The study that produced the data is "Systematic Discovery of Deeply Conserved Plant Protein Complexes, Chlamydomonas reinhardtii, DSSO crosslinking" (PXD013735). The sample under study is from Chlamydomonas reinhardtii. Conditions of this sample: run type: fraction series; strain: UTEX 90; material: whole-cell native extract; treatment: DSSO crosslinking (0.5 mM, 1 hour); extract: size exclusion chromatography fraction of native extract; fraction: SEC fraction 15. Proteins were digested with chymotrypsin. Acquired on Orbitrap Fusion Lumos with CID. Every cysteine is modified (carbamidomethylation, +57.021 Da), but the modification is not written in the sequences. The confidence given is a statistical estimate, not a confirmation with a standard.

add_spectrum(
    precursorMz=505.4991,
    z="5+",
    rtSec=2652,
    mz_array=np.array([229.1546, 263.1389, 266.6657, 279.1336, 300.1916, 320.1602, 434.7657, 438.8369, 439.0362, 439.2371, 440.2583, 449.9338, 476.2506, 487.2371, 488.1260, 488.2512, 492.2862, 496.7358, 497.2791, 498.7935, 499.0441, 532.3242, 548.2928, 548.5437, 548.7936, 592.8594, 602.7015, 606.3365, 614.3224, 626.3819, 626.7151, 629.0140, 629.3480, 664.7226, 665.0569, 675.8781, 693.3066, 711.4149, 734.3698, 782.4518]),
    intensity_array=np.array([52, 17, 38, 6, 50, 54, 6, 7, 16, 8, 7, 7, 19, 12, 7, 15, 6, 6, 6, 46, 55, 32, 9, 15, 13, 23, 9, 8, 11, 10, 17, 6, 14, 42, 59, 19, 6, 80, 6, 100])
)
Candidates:
1. MKKLPNKRVVRLDGVAADPLRF: toss-up
Assigned peaks: 532.3242 y4, 266.6657 y4^2+, 602.7015 b16^3+, 626.3819 b17^3+, 664.7226 b18^3+, 626.7151 b17^3+ 13C, 665.0569 b18^3+ 13C